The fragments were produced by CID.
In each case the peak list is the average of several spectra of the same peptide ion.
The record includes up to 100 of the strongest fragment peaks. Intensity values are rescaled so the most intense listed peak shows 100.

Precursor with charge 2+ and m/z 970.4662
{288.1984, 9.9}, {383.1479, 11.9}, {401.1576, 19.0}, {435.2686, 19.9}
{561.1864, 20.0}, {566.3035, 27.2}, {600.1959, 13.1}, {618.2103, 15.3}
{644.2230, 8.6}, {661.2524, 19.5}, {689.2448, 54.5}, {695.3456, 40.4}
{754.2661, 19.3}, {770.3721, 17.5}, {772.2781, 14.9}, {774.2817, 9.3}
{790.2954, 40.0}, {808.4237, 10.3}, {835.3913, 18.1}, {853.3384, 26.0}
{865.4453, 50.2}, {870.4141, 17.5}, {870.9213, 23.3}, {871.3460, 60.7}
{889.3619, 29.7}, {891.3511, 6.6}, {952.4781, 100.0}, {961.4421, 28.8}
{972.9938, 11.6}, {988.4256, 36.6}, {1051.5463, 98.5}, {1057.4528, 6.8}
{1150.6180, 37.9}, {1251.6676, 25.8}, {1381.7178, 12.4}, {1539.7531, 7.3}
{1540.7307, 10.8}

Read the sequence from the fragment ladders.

Precursor record: m/z 970.4662 | charge 2+ | neutral mass 1938.918 Da.

y ions in order from the C-terminus, measured from water plus a proton (19.018):
y2 288.1984: +269.1806 = a gap, perhaps L/I + R
y3 435.2686: +147.0702 = F
y4 566.3035: +131.0349 = M
y5 695.3456: +129.0421 = E
y6 808.4237: +113.0781 = L/I
y7 865.4453: +57.0216 = G
y8 952.4781: +87.0328 = S
y9 1051.5463: +99.0682 = V
y10 1150.6180: +99.0717 = V
y11 1251.6676: +101.0496 = T
y 1539.7531: +288.0855 = a gap, not read here
MH+ minus the last y ion: 400.17 = a gap, not read here

b series, reading in from the N-terminus, initial value a proton (1.007):
b 401.1576: +400.1503 = a gap, not read here
b 561.1864: +160.0288 = a gap, perhaps C + G
b 618.2103: +57.0239 = G
b 689.2448: +71.0345 = A
b 790.2954: +101.0506 = T
b 889.3619: +99.0665 = V
b 988.4256: +99.0637 = V

Reading, N- to C-terminus: [400.1503 Da][160.0288 Da]GATVVSGLEMF[269.1806 Da] (unresolved stretches are given as masses). L is written for L/I.

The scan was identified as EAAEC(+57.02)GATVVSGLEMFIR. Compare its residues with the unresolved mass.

Gap 400.1503 -> EAAE (400.159)
Gap 160.0288 -> C(+57.02) (160.031)
Gap 269.1806 -> IR (269.185)
The peptide's calculated mass is 1938.918 Da.

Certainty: 99%
Ion assignments: y2 = 288.20, y3 = 435.27, y4 = 566.30, y5 = 695.35, y6 = 808.42, y7 = 865.45, y8 = 952.48, y9 = 1051.55, y10 = 1150.62, y11 = 1251.67, y14 = 1539.75, y14²⁺ = 770.37, y16²⁺ = 870.41, b4 = 401.16, b5 = 561.19, b6 = 618.21, b7 = 689.24, b8 = 790.30, b9 = 889.36, b10 = 988.43, b4-H2O = 383.15, b6-H2O = 600.20, b8-H2O = 772.28, b9-H2O = 871.35, b11-H2O = 1057.45, a7 = 661.25, precursor-H2O²⁺ = 961.44, y16²⁺ M+1 = 870.92